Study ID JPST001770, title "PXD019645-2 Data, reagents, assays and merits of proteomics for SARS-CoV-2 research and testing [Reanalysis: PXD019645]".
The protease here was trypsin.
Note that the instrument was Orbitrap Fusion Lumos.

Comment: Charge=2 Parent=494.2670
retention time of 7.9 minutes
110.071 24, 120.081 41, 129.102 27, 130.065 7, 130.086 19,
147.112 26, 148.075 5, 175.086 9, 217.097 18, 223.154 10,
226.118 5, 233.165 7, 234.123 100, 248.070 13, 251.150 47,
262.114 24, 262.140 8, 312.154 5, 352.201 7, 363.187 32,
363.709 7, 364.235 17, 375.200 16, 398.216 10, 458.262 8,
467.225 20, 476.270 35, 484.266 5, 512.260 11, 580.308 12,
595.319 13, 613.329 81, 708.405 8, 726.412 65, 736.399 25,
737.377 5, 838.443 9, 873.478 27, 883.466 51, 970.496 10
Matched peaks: 147.112 y1, 262.140 y2, 363.187 y3, 476.270 y4, 613.329 y5, 726.412 y6, 363.709 y6^2+, 873.478 y7, 262.114 b2, 375.200 b3, 512.260 b4, 129.102 y1-18, 130.086 y1-17, 458.262 y4-18, 595.319 y5-18, 708.405 y6-18, 234.123 a2, 484.266 a4, 223.154 internal LH-28, 251.150 internal LH, 364.235 internal LHL, 398.216 internal FLH, 467.225 internal HLTD, 110.071 H immonium, 120.081 F immonium
Likeliest peptide: NFLHLTDK
Assignment confidence: 99%
Modifications: none | Elemental formula: C45H70N12O13 | Precursor error: +0.9 ppm | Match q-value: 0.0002